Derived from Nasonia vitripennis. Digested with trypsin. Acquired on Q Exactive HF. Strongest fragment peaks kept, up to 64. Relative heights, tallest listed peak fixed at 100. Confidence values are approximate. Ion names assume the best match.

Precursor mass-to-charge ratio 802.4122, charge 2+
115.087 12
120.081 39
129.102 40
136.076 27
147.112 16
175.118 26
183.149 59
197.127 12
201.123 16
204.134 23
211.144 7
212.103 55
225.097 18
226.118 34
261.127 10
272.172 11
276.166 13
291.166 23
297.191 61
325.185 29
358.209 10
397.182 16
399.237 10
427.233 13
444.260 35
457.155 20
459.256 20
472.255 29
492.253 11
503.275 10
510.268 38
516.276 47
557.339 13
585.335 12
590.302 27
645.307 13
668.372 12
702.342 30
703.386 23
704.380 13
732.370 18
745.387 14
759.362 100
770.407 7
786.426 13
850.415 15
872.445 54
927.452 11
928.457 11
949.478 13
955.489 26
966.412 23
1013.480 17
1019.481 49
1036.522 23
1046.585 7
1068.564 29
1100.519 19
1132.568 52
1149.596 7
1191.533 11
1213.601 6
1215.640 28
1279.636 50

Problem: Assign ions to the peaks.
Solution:
mz,ion
147.112,y1
204.134,y2
291.166,y3
459.256,y5
516.276,y6
702.342,y8
759.362,y9
872.445,y10
1019.481,y11
1132.568,y12
1279.636,y13
745.387,y15++
212.103,b3
325.185,b4
472.255,b5
585.335,b6
732.370,b7
129.102,y1-H2O
955.489,y11-CH4SO
1068.564,y12-CH4SO
1215.640,y13-CH4SO
668.372,b7-CH4SO
297.191,a4
444.260,a5
557.339,a6
704.380,a7
770.407,precursor-CH4SO++
183.149,internal PI-CO
211.144,internal PI
226.118,internal GPA
261.127,internal LM(ox)
358.209,internal PIF
120.081,imm. F

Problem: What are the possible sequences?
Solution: GGPIFLM(ox)IGGEGPASGK 0.99

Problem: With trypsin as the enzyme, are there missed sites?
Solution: Zero missed sites.

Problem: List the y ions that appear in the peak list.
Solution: y1, y2, y3, y5, y6, y8, y9, y10, y11, y12, y13 and y15.

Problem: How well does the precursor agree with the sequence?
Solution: From the calculated m/z, 802.4111, an error of +1.4 ppm follows.